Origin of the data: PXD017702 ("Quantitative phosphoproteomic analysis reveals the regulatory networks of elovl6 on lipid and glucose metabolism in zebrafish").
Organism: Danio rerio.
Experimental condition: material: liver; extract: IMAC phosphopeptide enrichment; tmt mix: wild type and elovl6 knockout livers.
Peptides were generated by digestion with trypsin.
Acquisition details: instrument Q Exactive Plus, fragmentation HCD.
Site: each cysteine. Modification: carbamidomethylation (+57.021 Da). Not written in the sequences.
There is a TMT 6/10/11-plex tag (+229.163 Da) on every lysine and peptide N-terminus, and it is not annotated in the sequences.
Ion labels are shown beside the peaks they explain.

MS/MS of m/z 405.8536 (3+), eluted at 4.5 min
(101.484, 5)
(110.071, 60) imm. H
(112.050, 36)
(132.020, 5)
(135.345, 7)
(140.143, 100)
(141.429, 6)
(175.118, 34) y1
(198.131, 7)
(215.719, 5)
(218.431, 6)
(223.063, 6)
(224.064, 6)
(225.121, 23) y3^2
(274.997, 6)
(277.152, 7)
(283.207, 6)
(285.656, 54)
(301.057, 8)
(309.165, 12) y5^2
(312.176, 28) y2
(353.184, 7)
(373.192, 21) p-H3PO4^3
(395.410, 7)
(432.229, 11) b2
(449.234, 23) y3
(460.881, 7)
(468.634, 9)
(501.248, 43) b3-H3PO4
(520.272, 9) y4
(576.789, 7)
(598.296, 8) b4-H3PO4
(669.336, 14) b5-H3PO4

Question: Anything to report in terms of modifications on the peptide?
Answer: Yes, it has phosphorylation on S3.

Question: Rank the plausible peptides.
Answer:
* SDS[+79.9663]PAHHR - 0.95

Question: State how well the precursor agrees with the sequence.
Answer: The theoretical m/z is 405.8538, which gives an error of -0.5 ppm.

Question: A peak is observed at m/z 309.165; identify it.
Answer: m/z 309.165, ion y5^2, the last 5 residues (PAHHR), charge 2+.

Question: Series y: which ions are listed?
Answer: y1, y2, y3, y4 and y5.

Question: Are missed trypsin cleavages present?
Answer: Missed cleavages: none.